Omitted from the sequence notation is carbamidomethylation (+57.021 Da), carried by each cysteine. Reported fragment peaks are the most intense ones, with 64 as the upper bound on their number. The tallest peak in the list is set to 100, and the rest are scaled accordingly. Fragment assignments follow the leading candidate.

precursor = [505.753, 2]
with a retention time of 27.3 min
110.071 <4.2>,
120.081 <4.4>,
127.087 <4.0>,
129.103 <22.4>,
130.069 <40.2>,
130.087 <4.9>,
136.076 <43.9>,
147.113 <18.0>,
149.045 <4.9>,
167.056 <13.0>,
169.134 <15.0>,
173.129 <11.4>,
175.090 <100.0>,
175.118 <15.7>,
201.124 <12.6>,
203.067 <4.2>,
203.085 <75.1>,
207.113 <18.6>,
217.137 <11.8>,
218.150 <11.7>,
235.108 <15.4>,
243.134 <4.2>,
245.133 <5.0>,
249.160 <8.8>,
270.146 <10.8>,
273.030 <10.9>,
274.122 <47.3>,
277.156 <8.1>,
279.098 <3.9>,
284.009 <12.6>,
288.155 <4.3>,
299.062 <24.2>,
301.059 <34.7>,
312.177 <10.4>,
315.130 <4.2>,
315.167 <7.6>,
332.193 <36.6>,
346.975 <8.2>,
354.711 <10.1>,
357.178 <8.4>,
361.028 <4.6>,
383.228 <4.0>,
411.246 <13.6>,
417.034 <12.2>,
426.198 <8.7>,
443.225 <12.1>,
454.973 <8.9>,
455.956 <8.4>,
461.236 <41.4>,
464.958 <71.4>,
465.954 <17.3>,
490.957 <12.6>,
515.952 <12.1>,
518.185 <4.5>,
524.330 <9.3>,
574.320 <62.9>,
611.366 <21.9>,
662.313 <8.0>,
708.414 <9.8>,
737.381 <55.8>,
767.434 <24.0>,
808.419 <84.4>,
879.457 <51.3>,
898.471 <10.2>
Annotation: 147.113 = y1; 218.150 = y2; 332.193 = y3; 461.236 = y4; 574.320 = y5; 737.381 = y6; 808.419 = y7; 879.457 = y8; 203.085 = b2; 274.122 = b3; 129.103 = y1-18; 130.087 = y1-17; 201.124 = y2-17; 315.167 = y3-17; 443.225 = y4-18; 175.090 = a2; 207.113 = int AY-28; 235.108 = int AY; 243.134 = int IE; 249.160 = int YI-28; 277.156 = int YI; 315.130 = int ENA; 357.178 = int IEN; 136.076 = Y immonium
Potential peptides:
1. MAAYIENAK (prob. 0.99)
PTMs: none | Elemental formula: C44H71N11O14S | Monoisotopic mass: 1009.4903 Da | Matched intensity: 59% | Cleavages seen: 8 of 8 | From protein: COP9 signalosome complex subunit 5 (COPS5, Q92905) | Residues: 117-125 | Protein's organism: Homo sapiens

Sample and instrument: Species: Homo sapiens. Fragmentation = HCD.